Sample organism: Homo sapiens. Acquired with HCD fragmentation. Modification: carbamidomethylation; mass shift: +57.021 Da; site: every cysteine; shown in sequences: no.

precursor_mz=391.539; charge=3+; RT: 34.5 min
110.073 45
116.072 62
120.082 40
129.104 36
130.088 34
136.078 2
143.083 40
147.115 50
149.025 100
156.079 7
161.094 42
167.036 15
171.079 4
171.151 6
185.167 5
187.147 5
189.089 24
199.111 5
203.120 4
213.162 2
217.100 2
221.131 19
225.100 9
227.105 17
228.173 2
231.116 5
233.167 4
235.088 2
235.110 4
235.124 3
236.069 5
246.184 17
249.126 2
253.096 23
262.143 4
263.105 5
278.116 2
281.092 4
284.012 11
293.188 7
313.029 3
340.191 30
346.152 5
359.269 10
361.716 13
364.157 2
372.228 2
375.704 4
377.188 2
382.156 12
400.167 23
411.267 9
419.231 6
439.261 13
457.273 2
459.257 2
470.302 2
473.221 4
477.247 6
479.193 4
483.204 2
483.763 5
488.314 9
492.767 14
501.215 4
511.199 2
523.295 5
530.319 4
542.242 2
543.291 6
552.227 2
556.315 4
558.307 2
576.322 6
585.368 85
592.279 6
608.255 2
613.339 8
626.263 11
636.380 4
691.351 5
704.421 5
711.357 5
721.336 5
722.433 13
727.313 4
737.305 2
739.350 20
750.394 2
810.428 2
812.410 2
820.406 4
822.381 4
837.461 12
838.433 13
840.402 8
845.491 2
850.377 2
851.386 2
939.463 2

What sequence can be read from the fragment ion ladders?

The precursor, m/z 391.539 with charge state 3+, has neutral mass 1171.595 Da.

y series (read from the C-terminus; start 19.018, water plus a proton):
y1 147.115: +128.097 = K
y2 246.184: +99.069 = V
y3 359.269: +113.085 = L/I
y4 488.314: +129.045 = E
y5 585.368: +97.054 = P
y6 722.433: +137.065 = H
y7 837.461: +115.028 = D
Interval from the last y ion to the full peptide (MH+): 335.14 = an open gap

These singly charged ions give only part of the sequence: [335.14]DHPELVK. Read L as L or I.

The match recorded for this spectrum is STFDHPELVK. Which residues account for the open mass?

STF accounts for the 335.14 gap (calc. 335.148).
Its calculated mass is 1171.587 Da, and the precursor gives 1171.595.

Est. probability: 99%
What each peak is: 110.073 is Imm-H, 120.082 is Imm-F, 129.104 is y1-H2O, 130.088 is y1-NH3, 147.115 is y1, 161.094 is a2, 171.079 is b2-H2O, 189.089 is b2, 228.173 is y2-H2O, 246.184 is y2, 293.188 is y5++, 340.191 is internal PEL, 359.269 is y3, 361.716 is y6++, 364.157 is internal TFD, 400.167 is internal FDH, 419.231 is y7++, 439.261 is internal PELV, 470.302 is y4-H2O, 479.193 is internal DHPE, 483.763 is y8-H2O++, 488.314 is y4, 492.767 is y8++, 501.215 is internal TFDH, 543.291 is y9++, 585.368 is y5, 704.421 is y6-H2O, 722.433 is y6, 837.461 is y7